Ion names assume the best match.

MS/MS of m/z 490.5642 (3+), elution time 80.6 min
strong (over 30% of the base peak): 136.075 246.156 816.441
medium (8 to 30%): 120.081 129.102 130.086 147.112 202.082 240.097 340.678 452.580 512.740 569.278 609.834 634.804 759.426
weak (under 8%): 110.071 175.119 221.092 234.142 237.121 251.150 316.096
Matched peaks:
ion	m/z
imm. Y	136.08
y2	246.16
y8^2+	512.74
b2	202.08
y9^2+	569.28
y10^2+	634.80
y5^2+	340.68
b3-NH3	316.10
y1	175.12
Proposed peptides:
  SNMLTQDYRDAR [99%]
Monoisotopic mass: 1468.6729 Da; Explained intensity: 60%; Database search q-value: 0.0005; Observed mass: 1468.671 Da

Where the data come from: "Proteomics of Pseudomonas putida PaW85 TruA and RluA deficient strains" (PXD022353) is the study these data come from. Source species: Pseudomonas putida KT2440. Recorded for this sample: strain: PaW85 (KT2440 isogenic); material: whole cells; genotype: rluA deletion; medium: M9 glucose + casamino acids; time: mid-log phase. Digestion enzyme: trypsin. The mass spectrometer was LTQ Orbitrap XL.